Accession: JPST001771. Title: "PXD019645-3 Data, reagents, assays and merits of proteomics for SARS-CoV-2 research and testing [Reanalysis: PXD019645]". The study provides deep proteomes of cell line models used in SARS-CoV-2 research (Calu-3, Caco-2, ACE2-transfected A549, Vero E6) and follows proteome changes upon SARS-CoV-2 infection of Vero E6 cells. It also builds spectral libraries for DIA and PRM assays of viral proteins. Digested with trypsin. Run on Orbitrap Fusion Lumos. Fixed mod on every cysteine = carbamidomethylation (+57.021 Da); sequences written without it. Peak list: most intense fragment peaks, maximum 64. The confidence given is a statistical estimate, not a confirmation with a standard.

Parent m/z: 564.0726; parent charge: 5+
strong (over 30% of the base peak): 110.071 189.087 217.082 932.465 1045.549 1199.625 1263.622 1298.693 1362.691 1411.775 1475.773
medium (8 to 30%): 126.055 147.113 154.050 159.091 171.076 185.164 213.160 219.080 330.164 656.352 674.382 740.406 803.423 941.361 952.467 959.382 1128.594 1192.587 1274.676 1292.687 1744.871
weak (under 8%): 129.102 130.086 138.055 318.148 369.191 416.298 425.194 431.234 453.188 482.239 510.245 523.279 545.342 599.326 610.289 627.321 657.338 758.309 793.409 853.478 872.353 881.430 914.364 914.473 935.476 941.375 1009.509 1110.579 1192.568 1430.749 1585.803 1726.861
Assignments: imm. H at 110.07, y1-H2O at 129.10, y1-NH3 at 130.09, y1 at 147.11, y5 at 599.33, y6 at 656.35, b7 at 758.31, y7 at 793.41, b8 at 872.35, y9 at 935.48, b9-H2O at 941.38, b9 at 959.38, y12 at 1292.69, y16-H2O at 1726.86, y16 at 1744.87
Putative peptide: LGDHGYDNSLPSMHPFLAAHGPAFHK
Reliability: 0.90
Modifications: none | Chemical formula: C128H182N36O35S | Theoretical neutral mass: 2815.3289 Da | Share of listed intensity explained: 16% | Bond coverage: 10 of 25 | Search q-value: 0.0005 | Observed mass: 2815.327 Da | Residues the ladder does not order: L1-D7, P11-H14, P15-L17, P22-H25
Apparently also in the isolation window: SELVAM[+15.9949]LEEEELRK (3+), giving b2 at 217.08, b3 at 330.16, y3 at 416.30, y4 at 545.34, y5 at 674.38, y6 at 803.42, y7 at 932.47, y8 at 1045.55, y9 at 1192.59, y10 at 1263.62, y11 at 1362.69, y12 at 1475.77